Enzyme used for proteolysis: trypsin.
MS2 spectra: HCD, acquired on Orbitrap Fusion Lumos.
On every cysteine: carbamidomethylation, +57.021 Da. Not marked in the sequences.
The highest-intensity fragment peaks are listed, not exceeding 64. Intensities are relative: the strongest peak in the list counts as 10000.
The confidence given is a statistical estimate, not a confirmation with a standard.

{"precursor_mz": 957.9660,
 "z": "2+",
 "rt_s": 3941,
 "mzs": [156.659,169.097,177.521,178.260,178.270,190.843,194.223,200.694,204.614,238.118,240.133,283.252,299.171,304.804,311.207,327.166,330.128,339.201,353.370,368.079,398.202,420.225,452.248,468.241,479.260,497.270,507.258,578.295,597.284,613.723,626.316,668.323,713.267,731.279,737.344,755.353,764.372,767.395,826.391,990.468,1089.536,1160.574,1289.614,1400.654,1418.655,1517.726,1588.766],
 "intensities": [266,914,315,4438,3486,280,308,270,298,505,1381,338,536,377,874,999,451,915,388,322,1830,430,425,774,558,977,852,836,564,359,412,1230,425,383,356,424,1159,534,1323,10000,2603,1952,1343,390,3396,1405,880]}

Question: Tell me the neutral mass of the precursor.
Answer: 1913.917 Da, found by subtracting 1.00728 from the m/z and multiplying the difference by 2.

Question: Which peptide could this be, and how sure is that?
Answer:
#1 ASPAAVEEAVPEWASCLK (confidence 99%)

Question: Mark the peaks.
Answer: y3 +CLK (420.225), y4 +S (507.258), y5 +A (578.295), y6 +W (764.372), y8 +PE (990.468), y9 +V (1089.536), y10 +A (1160.574), y11 +E (1289.614), y12 +E (1418.655), y13 +V (1517.726), y14 +A (1588.766), b4 (327.166), b5 +A (398.202), b6 +V (497.270), b7 +E (626.316), b8 +E (755.353), b9 +A (826.391), y12-H2O (1400.654), b3-H2O (238.118), b6-H2O (479.260), b8-H2O (737.344), a4 (299.171), int PA (169.097), int PAA (240.133), int EEA (330.128), int PAAV (339.201), int PAAVE (468.241), int PAAVEE (597.284), int PEWASC (731.279)

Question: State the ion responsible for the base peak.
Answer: m/z 990.468 is labelled y8, which refers to the last 8 residues (PEWASCLK), charge 1+.